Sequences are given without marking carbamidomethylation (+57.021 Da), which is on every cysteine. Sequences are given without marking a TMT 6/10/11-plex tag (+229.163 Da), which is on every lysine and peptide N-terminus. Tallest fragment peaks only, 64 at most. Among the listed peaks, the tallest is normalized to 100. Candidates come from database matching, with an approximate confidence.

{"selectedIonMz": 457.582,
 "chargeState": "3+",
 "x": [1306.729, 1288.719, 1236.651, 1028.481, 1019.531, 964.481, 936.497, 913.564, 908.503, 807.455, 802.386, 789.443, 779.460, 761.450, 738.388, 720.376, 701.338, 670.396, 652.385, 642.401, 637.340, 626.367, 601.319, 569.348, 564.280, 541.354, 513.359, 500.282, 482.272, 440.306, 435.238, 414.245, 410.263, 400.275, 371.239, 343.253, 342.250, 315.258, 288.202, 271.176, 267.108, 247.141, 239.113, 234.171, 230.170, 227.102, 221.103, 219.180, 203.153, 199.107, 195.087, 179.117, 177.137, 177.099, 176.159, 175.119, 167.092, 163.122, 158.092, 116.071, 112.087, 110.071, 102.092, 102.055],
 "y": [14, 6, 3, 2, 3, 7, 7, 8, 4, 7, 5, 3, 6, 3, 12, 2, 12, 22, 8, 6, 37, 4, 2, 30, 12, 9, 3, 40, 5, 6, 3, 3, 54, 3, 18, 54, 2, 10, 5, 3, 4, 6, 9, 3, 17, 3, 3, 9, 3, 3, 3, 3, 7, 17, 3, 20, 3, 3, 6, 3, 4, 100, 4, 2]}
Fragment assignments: 175.119 -> y1; 288.202 -> y2; 435.238 -> y3; 564.280 -> y4; 701.338 -> y5; 802.386 -> y6; 1028.481 -> y8; 343.253 -> b1; 440.306 -> b2; 569.348 -> b3; 670.396 -> b4; 807.455 -> b5; 936.497 -> b6; 158.092 -> y1-NH3; 271.176 -> y2-NH3; 371.239 -> y3-CH4SO; 500.282 -> y4-CH4SO; 637.340 -> y5-CH4SO; 738.388 -> y6-CH4SO; 964.481 -> y8-CH4SO; 652.385 -> b4-H2O; 789.443 -> b5-H2O; 1019.531 -> b7-CH4SO; 315.258 -> a1; 541.354 -> a3; 642.401 -> a4; 779.460 -> a5; 908.503 -> a6; 199.107 -> int. PE-CO; 221.103 -> int. TH-H2O; 227.102 -> int. PE; 239.113 -> int. TH; 267.108 -> int. HE; 102.055 -> immonium E; 110.071 -> immonium H; 112.087 -> immonium R-NH3; 230.170 -> tag ion
Sequence: LPETHEM(ox)LR
Estimated confidence: 0.99
Chemical formula: C56[13C]4H100N15[15N]O18S; Explained intensity: 73%; Bonds covered: 8 of 8; Protein match: Short-chain specific acyl-CoA dehydrogenase, mitochondrial (NEMVEDRAFT_v1g179716, A7RMA8); Position in protein: 41-49

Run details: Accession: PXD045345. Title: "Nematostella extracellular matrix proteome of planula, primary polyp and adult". The sample was taken from Nematostella vectensis. Conditions of this sample: material: decellularized mesoglea (extracellular matrix). The protease used was trypsin. Instrument for these spectra: Q Exactive.